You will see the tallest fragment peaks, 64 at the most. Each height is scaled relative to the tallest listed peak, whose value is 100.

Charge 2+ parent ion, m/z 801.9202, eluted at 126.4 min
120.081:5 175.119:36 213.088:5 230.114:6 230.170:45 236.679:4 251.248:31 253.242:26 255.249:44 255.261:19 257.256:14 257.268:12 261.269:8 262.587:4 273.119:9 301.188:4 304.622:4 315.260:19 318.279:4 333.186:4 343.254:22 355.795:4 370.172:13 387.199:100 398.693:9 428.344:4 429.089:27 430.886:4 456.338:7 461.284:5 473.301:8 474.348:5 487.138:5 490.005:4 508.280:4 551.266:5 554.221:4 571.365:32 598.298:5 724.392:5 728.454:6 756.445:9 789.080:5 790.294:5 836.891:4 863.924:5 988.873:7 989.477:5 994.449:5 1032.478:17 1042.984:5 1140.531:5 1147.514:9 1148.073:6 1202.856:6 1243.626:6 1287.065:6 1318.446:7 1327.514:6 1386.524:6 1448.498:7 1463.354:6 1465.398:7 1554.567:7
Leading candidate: (+229.16)-LIN(+0.98)ANFPTDPDR
Match confidence: secure
Alternative assignments: -
PTMs: a TMT 6/10/11-plex tag on the N-terminus and deamidation on N3
Chemical formula: C68[13C]4H112N17[15N]O23
Calculated monoisotopic mass: 1601.8252 Da
Precursor error: +0.4 ppm
Explained intensity: 44%
Backbone bonds with an ion: 6 of 11
Residues whose order the peaks leave open: A4-N5, F6-D9, P10-D11
Ions assigned:
120.081 5 immonium F
175.119 36 y1+
213.088 5 none
230.114 6 none
230.170 45 intact tag
236.679 4 none
251.248 31 none
253.242 26 none
255.249 44 none
255.261 19 none
257.256 14 none
257.268 12 none
261.269 8 none
262.587 4 none
273.119 9 y2-NH3+
301.188 4 none
304.622 4 none
315.260 19 a1+
318.279 4 none
333.186 4 none
343.254 22 b1+
355.795 4 none
370.172 13 y3-NH3+
387.199 100 y3+
398.693 9 none
428.344 4 a2+
429.089 27 none
430.886 4 none
456.338 7 b2+
461.284 5 none
473.301 8 none
474.348 5 none
487.138 5 none
490.005 4 none
508.280 4 none
551.266 5 none
554.221 4 none
571.365 32 b3+
598.298 5 none
724.392 5 none
728.454 6 a5+
756.445 9 b5+
789.080 5 none
790.294 5 none
836.891 4 none
863.924 5 none
988.873 7 none
989.477 5 none
994.449 5 none
1032.478 17 y9+
1042.984 5 none
1140.531 5 none
1147.514 9 none
1148.073 6 none
1202.856 6 none
1243.626 6 none
1287.065 6 none
1318.446 7 none
1327.514 6 none
1386.524 6 none
1448.498 7 none
1463.354 6 none
1465.398 7 none
1554.567 7 none

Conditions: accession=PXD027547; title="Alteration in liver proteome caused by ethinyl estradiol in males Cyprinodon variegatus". The analysed material came from Cyprinodon variegatus. The study asks how the synthetic estrogen ethinyl estradiol changes the liver proteome of adult male sheepshead minnow. Fish were exposed to 100 ng/L ethinyl estradiol or a DMSO solvent control for 7 days. Five pools per treatment, each of three fish, were labelled in one TMT10-plex set and split into 8 fractions. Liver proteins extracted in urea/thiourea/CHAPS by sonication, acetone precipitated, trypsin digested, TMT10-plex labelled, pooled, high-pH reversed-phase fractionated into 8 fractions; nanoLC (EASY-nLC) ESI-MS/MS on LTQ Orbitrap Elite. Conditions of this sample: run type: fraction series; material: liver; sex: male; TMT mix: 5 ethinyl estradiol 100 ng/L pools and 5 solvent control (DMSO) pools; time: 7 days exposure. Digest: trypsin. Note that the instrument was LTQ Orbitrap Elite.